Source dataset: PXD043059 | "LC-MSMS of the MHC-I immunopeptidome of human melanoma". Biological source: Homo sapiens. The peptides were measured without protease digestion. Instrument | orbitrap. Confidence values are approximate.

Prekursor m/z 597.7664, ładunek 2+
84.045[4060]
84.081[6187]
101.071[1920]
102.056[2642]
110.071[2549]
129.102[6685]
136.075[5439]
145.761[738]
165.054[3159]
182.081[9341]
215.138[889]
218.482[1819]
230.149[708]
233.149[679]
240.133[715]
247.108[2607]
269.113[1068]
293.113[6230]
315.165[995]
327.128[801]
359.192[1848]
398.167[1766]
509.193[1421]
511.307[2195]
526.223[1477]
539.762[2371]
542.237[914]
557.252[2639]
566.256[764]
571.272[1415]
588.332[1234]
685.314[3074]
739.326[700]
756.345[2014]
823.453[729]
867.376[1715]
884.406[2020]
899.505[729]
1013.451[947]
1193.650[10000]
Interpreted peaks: y1 +Y 182.081, b2 +KT 230.149, b3 +E 359.192, b5 +PD 571.272, b6 +N 685.314, b7 +A 756.345, b8 +Q 884.406, b9 +E 1013.451, y2-H2O 293.113, b7-NH3 739.326, b8-NH3 867.376, PDN internal 327.128, PDNA internal 398.167, PDNAQ internal 526.223, E-H2O immonium 84.045, K-NH3 immonium 84.081, Q immonium 101.071, E immonium 102.056, Y immonium 136.075
Likeliest peptide: KTEPDNAQEY (confident)
Modified residues: none
Calculated mass: 1193.5200 Da
Explained intensity: 55%
Backbone bonds with an ion: 7 of 9
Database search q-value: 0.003
Protein's organism: Homo sapiens
Order taken from the database: K1-T2, P4-D5